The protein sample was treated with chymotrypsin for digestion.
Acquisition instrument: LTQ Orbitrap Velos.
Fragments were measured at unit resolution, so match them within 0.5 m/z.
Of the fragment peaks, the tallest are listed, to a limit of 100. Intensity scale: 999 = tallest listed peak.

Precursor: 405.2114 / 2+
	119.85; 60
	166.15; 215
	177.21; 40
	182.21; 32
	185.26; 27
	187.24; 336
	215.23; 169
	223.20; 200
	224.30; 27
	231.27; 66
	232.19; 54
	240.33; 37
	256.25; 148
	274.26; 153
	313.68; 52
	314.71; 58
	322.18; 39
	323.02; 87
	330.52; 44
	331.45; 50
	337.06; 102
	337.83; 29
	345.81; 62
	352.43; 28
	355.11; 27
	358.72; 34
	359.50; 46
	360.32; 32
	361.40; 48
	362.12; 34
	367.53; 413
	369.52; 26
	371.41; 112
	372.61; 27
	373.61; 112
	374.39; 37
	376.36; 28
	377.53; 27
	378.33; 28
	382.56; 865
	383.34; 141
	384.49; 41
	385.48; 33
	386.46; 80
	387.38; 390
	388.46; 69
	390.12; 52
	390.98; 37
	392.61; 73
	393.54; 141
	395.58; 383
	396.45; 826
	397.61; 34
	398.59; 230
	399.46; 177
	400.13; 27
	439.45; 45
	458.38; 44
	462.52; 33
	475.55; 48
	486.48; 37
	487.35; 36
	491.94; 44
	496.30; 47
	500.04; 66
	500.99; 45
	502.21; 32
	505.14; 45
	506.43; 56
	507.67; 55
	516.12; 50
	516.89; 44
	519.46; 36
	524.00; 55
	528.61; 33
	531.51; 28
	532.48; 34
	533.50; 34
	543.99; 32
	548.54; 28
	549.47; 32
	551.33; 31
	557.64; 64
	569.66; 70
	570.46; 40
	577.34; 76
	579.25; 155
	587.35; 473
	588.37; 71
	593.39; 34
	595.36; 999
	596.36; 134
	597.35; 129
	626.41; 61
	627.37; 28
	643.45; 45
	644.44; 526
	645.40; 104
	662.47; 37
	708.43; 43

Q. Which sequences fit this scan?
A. TLRSEGF (99%)

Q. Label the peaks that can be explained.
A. 166.15 -> y1, 187.24 -> a2, 215.23 -> b2, 223.20 -> y2, 371.41 -> b3, 372.61 -> b3 M+1, 396.45 -> parent-H2O 2+, 458.38 -> b4, 577.34 -> y5-H2O, 587.35 -> b5, 588.37 -> b5 M+1, 595.36 -> y5, 596.36 -> y5 M+1, 626.41 -> b6-H2O, 644.44 -> b6, 645.40 -> b6 M+1, 708.43 -> y6